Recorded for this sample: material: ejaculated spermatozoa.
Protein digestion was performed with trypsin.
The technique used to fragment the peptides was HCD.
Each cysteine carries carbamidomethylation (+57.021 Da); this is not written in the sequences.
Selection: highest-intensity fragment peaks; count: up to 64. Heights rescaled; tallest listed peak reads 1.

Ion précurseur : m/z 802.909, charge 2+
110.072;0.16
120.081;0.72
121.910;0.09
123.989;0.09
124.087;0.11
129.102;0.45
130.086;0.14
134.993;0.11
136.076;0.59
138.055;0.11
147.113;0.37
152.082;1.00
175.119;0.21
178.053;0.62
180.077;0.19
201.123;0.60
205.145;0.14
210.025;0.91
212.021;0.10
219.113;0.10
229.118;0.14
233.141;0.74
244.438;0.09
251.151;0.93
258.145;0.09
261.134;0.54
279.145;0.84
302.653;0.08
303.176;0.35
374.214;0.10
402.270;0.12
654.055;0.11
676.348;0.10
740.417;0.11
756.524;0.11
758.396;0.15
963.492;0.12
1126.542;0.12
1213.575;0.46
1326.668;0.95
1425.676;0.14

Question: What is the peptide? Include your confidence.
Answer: [+42.0106]-HVISYSLSPFEQR
Conf.: 0.99

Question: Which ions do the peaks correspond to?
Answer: 152.082 is a1 | 1326.668 is y11 | 251.151 is a2 | 279.145 is b2 | 120.081 is F immonium | 201.123 is IS internal | 136.076 is Y immonium | 261.134 is b2-H2O | 1213.575 is y10 | 303.176 is y2 | 175.119 is y1 | 180.077 is b1 | 110.072 is H immonium | 963.492 is y8 | 1126.542 is y9 | 374.214 is b3-H2O | 676.348 is y5

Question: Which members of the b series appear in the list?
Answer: b1 and b2.

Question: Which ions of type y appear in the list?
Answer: y1, y2, y5, y8, y9, y10 and y11.